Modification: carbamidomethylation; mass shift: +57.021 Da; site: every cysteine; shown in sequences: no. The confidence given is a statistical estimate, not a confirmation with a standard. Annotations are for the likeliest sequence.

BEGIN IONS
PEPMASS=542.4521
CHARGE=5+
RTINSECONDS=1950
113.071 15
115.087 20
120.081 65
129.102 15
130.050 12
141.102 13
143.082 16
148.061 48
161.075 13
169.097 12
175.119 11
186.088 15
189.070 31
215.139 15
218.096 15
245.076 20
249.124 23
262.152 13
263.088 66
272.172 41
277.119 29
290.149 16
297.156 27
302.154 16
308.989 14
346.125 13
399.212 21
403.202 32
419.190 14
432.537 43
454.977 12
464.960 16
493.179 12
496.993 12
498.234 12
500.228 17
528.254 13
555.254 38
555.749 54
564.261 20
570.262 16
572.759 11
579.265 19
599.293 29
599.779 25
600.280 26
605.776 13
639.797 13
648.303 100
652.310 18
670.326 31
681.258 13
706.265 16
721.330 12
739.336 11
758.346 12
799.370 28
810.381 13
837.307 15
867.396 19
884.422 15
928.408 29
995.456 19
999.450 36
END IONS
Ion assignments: 115.087 [a(2)] | 120.081 [immonium F] | 141.102 [int PA-CO] | 143.082 [b(2)] | 169.097 [int PA] | 175.119 [y(1)] | 186.088 [int GQ] | 245.076 [int ED] | 249.124 [int FE-CO] | 262.152 [y(2)] | 277.119 [int FE] | 290.149 [b(3)] | 297.156 [int QPA] | 399.212 [y(3)] | 419.190 [b(4)] | 432.537 [y(12) 3+] | 498.234 [b(5)-H2O] | 500.228 [y(9) 2+] | 528.254 [y(4)] | 555.254 [y(10)-H2O 2+] | 555.749 [y(10)-NH3 2+] | 564.261 [y(10) 2+] | 570.262 [b(11)-H2O 2+] | 579.265 [b(11) 2+] | 599.293 [y(5)] | 599.779 [y(11) 2+] | 600.280 [y(11) 2+ 13C] | 605.776 [b(12)-H2O 2+] | 639.797 [y(12)-NH3 2+] | 648.303 [y(12) 2+] | 652.310 [y(6)-H2O] | 670.326 [y(6)] | 799.370 [y(7)] | 928.408 [y(8)] | 999.450 [y(9)]
Proposed peptides:
1) AAFEPRPGEDSAGQPAQAEEAAEHSR (99%)
PTMs: none | Backbone bonds with an ion: 16 of 25 | Source protein: Tigger transposable element-derived protein 5 (TIGD5, Q53EQ6) | Stretches of unproven order: P5-S11, A12-Q14

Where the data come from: Organism of origin: Homo sapiens. Proteolysis was carried out with trypsin. Precursors were fragmented using HCD.